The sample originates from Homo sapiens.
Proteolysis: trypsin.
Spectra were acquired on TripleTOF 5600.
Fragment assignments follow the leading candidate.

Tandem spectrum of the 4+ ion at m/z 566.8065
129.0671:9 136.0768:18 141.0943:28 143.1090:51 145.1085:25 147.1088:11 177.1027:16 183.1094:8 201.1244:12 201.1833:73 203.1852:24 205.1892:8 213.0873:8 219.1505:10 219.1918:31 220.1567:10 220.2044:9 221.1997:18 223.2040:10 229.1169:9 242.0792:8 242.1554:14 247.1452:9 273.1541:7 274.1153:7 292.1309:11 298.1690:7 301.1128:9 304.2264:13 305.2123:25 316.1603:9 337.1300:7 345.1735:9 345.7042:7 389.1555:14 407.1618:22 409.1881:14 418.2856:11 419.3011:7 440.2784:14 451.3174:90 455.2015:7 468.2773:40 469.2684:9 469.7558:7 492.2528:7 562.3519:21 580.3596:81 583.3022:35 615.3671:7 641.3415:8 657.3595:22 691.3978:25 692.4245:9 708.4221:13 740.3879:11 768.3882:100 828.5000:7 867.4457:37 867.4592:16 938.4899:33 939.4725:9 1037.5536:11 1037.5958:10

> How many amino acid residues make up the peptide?
Length: 15 residues.

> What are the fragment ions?
451.3174 y1 +K(+304.21), 580.3596 y2 +E, 708.4221 y3 +Q, 468.2773 b1 +(+304.21)-Y, 583.3022 b2 +D, 768.3882 b4 +GQ, 867.4457 b5 +V, 938.4899 b6 +A, 1037.5536 b7 +V, 562.3519 y2-H2O, 691.3978 y3-NH3, 345.7042 y3-H2O(2+), 440.2784 a1, 740.3879 a4, 201.1244 internal DL-CO, 219.1505 internal VF-CO, 229.1169 internal DL, 247.1452 internal VF, 292.1309 internal FGS, 301.1128 internal DGQ, 136.0768 immonium Y, 305.2123 cleaved tag

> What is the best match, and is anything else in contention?
1. (+304.21)-YDGQVAVFGSDLQEK(+304.21)	0.99

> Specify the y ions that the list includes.
y1, y2 and y3.

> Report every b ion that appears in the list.
b1, b2, b4, b5, b6 and b7.